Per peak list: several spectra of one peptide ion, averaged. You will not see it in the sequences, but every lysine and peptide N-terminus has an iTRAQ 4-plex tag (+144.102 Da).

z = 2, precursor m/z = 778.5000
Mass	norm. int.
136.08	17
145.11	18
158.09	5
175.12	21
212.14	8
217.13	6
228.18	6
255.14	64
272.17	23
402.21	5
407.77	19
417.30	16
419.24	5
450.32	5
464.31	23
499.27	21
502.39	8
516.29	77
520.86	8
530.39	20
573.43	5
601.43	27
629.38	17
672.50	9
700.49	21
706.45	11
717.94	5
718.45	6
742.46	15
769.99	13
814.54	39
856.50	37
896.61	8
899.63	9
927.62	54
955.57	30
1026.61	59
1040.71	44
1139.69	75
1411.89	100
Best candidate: KLAVNLIPFPR [99%]
Modifications: only the fixed ones
Monoisotopic mass: 1554.9854 Da
Cleavages seen: 10 of 10
Taxon: Plasmodium falciparum
Interpreted peaks: 145.11 = intact tag; 158.09 = y1-17; 175.12 = y1; 255.14 = y2-17; 272.17 = y2; 402.21 = y3-17; 407.77 = b5(2+); 417.30 = b1; 419.24 = y3; 464.31 = b6(2+); 499.27 = y4-17; 502.39 = a2; 516.29 = y4; 520.86 = b7(2+); 530.39 = b2; 573.43 = a3; 601.43 = b3; 629.38 = y5; 672.50 = a4; 700.49 = b4; 742.46 = y6; 769.99 = p-17(2+); 814.54 = b5; 856.50 = y7; 899.63 = a6; 927.62 = b6; 955.57 = y8; 1026.61 = y9; 1040.71 = b7; 1139.69 = y10

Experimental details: Source species: Plasmodium falciparum. Spectra were acquired by HCD fragmentation.